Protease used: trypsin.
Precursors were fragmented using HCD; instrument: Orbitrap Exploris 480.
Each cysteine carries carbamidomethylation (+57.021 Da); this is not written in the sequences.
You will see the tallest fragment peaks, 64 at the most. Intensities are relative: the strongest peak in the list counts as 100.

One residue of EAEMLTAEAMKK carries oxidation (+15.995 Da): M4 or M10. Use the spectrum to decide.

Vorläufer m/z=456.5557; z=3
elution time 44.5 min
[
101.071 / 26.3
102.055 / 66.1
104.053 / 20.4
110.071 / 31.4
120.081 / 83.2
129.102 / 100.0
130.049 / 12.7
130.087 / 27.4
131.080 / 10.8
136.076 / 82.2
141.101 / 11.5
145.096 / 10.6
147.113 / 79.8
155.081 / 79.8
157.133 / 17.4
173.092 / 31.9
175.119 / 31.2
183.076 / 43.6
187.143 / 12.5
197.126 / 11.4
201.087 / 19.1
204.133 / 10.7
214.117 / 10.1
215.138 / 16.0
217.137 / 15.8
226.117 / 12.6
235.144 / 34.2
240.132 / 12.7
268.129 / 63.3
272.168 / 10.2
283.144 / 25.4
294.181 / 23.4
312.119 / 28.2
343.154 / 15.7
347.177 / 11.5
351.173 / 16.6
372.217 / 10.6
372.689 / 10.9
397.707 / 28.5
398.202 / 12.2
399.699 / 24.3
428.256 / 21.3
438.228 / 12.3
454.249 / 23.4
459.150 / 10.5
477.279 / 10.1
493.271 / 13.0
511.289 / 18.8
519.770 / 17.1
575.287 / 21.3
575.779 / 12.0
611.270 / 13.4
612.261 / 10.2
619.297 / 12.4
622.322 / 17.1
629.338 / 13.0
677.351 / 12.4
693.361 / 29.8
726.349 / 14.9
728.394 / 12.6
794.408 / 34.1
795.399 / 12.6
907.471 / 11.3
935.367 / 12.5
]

M10 bears the modification, and the peptide is EAEMLTAEAM[Oxidation]KK. Ion evidence (y7++ at 397.707, y6 at 693.361 and y7 at 794.408) fits M10, not M4.

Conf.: 0.99
Ion assignments: {"y1": 147.113, "y5": 622.322, "y6": 693.361, "y7": 794.408, "y7++": 397.707, "y8++": 454.249, "y9++": 519.770, "b2": 201.087, "y1-H2O": 129.102, "y1-NH3": 130.087, "y10-H2O++": 575.287, "y10-NH3++": 575.779, "b2-H2O": 183.076, "b3-H2O": 312.119, "a1": 102.055, "a2": 173.092, "int AM[Oxidation]K": 347.177, "imm(M)": 104.053}